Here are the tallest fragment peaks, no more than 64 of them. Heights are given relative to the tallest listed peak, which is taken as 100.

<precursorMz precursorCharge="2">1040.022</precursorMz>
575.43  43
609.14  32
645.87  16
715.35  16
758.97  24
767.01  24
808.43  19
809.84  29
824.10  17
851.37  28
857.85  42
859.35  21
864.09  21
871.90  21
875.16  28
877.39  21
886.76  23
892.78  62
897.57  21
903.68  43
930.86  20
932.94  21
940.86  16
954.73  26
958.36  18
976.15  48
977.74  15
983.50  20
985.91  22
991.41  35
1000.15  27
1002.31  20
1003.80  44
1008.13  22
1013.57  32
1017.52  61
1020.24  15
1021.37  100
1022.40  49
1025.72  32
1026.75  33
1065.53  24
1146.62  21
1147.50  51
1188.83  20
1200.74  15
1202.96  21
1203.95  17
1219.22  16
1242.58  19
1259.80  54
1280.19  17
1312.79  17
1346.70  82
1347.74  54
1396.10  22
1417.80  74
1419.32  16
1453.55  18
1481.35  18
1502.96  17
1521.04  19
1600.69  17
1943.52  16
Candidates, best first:
1. AGM(+15.99)SVTVASIENSLQIEASR - secure, 99%
Mods: oxidation on M3
Molecular formula: C85H147N25O33S
Calculated mass: 2078.0314 Da
Share of listed intensity explained: 30%
Bonds covered: 11 of 19
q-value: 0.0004
Protein: DJ-1/PfpI domain-containing protein (KP509_37G011600, A0A8T2Q6A4)
Protein's organism: Ceratopteris richardii
Precursor neutral mass: 2078.029 Da
Explained peaks: {"575.43": "y5", "903.68": "y8", "1017.52": "y9", "1146.62": "y10", "1259.80": "y11", "1346.70": "y12", "1417.80": "y13", "758.97": "y14++", "809.84": "y15++", "859.35": "y16++", "976.15": "y18++", "715.35": "b8-H2O", "1347.74": "y12 M+1"}

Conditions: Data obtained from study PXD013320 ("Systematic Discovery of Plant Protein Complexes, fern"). Sample source (organism): Ceratopteris richardii. Conditions of this sample: run type: fraction series; material: frond extract; extract: native extract, size exclusion chromatography. The digesting enzyme was trypsin. Spectrometer: Orbitrap Fusion. Fragments were measured at unit resolution, so match them within 0.5 m/z.